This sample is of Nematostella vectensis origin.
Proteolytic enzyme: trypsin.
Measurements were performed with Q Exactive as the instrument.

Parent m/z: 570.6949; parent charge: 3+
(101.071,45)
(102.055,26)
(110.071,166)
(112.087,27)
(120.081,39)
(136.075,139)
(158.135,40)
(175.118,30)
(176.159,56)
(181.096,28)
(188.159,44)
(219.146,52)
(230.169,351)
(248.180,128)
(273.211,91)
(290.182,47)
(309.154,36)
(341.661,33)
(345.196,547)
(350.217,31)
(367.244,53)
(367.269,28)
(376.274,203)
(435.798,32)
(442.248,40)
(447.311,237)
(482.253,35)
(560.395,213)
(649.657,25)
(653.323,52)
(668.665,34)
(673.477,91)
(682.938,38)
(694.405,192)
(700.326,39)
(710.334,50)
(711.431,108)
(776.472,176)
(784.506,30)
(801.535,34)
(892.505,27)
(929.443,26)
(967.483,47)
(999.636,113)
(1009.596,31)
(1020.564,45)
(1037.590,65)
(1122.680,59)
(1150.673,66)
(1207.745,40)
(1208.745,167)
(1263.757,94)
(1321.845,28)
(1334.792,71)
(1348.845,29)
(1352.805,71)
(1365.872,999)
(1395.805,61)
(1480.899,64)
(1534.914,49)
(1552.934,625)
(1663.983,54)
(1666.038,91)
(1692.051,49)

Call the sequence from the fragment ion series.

The neutral mass is 1709.063 Da for the 3+ precursor at m/z 570.6949.

y ladder, read from the C-terminal end, beginning with water plus a proton (19.018):
y1 376.274: +357.256 = K(+229.16)
y2 447.311: +71.037 = A
y3 560.395: +113.084 = L/I
y4 673.477: +113.082 = L/I
y5 801.535: +128.058 = Q
y7 999.636: +198.101 = a gap that may be P + T (this step gives no order)
y? 1365.872: +366.236 = residues not identified by this step
Remainder from the last y ion to MH+: 344.20 = D with the terminal +229.16

b series, N-terminal residue first, counted from a proton (1.007):
b1 345.196: +344.189 = D with the terminal +229.16
b2 442.248: +97.052 = P
b4 711.431: +269.183 = a gap that may be L/I + R (this step gives no order)
b? 1037.590: +326.159 = residues not identified by this step
b? 1150.673: +113.083 = L/I
b? 1263.757: +113.084 = L/I
b? 1334.792: +71.035 = A
Subtract the last b ion from the whole peptide (MH+, less water): 357.27 = K(+229.16)

Reading, N- to C-terminus: (tmt)-DP[269.183 Da][198.101 Da]QLLAK(tmt) (unresolved stretches are given as masses). L = Leu or Ile.

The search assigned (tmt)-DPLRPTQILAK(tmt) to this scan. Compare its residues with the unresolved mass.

269.183 Da is LR, whose residues add up to 269.185.
198.101 Da is PT, whose residues add up to 198.100.
Total: 1709.061 Da calculated, 1709.063 Da from the precursor.

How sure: very high
Fragment matches: 101.07 Imm-Q | 112.09 Imm-R-NH3 | 230.17 cleaved tag | 345.20 b1 | 367.24 int PLR | 376.27 y1 | 442.25 b2 | 447.31 y2 | 560.40 y3 | 673.48 y4 | 694.41 b4-NH3 | 711.43 b4 | 784.51 y5-NH3 | 801.54 y5 | 892.51 b6-NH3 | 999.64 y7 | 1009.60 a7 | 1020.56 b7-NH3 | 1037.59 b7 | 1122.68 a8 | 1150.67 b8 | 1263.76 b9 | 1334.79 b10 | 1348.85 y10-NH3 | 1365.87 y10